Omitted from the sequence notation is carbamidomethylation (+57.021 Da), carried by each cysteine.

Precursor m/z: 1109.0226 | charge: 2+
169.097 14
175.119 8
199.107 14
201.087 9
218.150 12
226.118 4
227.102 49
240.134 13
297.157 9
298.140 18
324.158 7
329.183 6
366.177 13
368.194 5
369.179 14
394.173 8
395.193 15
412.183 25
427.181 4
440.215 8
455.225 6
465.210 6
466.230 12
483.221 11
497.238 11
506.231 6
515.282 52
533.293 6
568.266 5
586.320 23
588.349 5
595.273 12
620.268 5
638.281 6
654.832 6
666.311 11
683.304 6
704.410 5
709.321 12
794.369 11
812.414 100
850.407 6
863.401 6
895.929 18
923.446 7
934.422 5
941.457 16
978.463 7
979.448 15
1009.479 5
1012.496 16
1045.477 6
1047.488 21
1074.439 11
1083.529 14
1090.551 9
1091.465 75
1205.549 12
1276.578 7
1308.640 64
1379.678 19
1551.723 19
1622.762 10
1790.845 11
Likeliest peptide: AEPEPAAGDAPQAAEPEAPAEAK [confident, 99%]
Modifications: none
Precursor error: +3.3 ppm
Explained intensity: 69%
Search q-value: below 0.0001
Source protein: Brain acid soluble protein 1 (BASP1, A0A6J2E201)
Position in protein: 109-131
Organism: Zalophus californianus
Neutral mass: 2216.031 Da
Annotated peaks: y8+ = 812.414, y13+ = 1308.640, y5+ = 515.282, int EP = 227.102, int DAPQ = 412.183, y6+ = 586.320, y14+ = 1379.678, y16+ = 1551.723, b3+ = 298.140, y19++ = 895.929, y10+ = 1012.496, y9+ = 941.457, int PEPA = 395.193, int EP-CO = 199.107, y11+ = 1083.529, int EPAA = 369.179, int PA = 169.097, int PAA = 240.134, b6+ = 595.273, b13+ = 1205.549, y2+ = 218.150, int PEPAA = 466.230, int PAAGDA = 483.221, b7+ = 666.311, int PQAAE = 497.238, y19+ = 1790.845, y17+ = 1622.762, b2+ = 201.087, int APQ = 297.157, b14+ = 1276.578, y9-H2O+ = 923.446, y3-H2O+ = 329.183, int APQA = 368.194, b4+ = 427.181, int PQ = 226.118

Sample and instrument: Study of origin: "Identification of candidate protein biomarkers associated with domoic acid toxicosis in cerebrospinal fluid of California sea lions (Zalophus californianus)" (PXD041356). The biological source of the sample is Zalophus californianus. The sample: material: cerebrospinal fluid; setting: stranded animals in rehabilitation, collected post-mortem. Cleavage enzyme: trypsin. MS used: Orbitrap Fusion Lumos.